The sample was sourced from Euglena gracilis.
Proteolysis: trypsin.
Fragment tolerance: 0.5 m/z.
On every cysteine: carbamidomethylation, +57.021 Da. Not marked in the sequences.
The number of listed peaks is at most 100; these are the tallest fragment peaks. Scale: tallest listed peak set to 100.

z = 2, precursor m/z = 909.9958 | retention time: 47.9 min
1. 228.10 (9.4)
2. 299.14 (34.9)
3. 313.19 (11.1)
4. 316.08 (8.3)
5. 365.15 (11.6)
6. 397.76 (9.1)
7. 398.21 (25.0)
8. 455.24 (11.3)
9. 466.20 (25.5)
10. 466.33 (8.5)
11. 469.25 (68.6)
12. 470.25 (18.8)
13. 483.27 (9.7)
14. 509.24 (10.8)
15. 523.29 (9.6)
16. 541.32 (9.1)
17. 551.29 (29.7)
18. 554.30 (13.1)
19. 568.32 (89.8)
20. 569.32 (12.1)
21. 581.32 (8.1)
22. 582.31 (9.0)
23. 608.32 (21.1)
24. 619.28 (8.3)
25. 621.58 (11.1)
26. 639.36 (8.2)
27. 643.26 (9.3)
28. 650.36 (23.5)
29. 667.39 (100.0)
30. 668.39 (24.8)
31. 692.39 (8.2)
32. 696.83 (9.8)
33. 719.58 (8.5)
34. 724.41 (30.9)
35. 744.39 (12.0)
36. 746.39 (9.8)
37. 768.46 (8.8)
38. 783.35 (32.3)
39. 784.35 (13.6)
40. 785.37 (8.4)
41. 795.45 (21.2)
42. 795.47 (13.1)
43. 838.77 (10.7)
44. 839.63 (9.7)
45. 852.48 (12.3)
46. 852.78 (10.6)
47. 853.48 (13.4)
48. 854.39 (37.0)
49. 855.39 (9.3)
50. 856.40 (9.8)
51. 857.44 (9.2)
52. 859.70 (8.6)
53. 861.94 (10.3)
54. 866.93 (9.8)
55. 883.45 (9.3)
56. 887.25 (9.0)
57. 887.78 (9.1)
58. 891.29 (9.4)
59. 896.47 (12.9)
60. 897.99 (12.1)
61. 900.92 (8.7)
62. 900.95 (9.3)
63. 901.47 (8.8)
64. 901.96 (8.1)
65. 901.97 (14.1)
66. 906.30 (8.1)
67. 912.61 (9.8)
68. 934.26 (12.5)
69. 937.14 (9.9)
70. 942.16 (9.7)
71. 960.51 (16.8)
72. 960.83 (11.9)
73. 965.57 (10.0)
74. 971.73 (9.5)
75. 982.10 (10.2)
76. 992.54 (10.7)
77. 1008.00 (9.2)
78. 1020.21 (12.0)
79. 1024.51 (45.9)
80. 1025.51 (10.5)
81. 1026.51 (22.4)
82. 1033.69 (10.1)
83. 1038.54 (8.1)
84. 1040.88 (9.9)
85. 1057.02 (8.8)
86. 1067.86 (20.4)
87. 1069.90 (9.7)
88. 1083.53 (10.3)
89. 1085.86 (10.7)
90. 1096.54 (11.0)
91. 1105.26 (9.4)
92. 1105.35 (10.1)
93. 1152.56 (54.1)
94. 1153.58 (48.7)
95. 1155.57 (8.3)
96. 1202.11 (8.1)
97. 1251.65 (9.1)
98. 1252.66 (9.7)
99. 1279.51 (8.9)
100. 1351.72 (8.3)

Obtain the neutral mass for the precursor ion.
M = (m/z − 1.00728) × 2 = 1817.977 Da.

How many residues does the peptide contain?
Length: 19 residues.

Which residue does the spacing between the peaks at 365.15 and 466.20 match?
Peak-to-peak difference 101.05; matches threonine (T), residue mass 101.05.

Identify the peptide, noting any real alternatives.
ALNVAVVGAGLAGM[Oxidation]ITAM[Oxidation]K [firm, 99%]

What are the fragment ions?
299.14: b3
365.15: y3
398.21: b4
466.20: y4
469.25: b5
470.25: b5 13C
551.29: b6-NH3
568.32: b6
569.32: b6 13C
639.36: a7
650.36: b7-NH3
667.39: b7
668.39: b7 13C
724.41: b8
783.35: y7
784.35: y7 13C
795.45: b9
852.48: b10
854.39: y8
855.39: y8 13C
900.95: prec-H2O²⁺
965.57: b11
1024.51: y10
1025.51: y10 13C
1152.56: y12
1153.58: y12 13C
1251.65: y13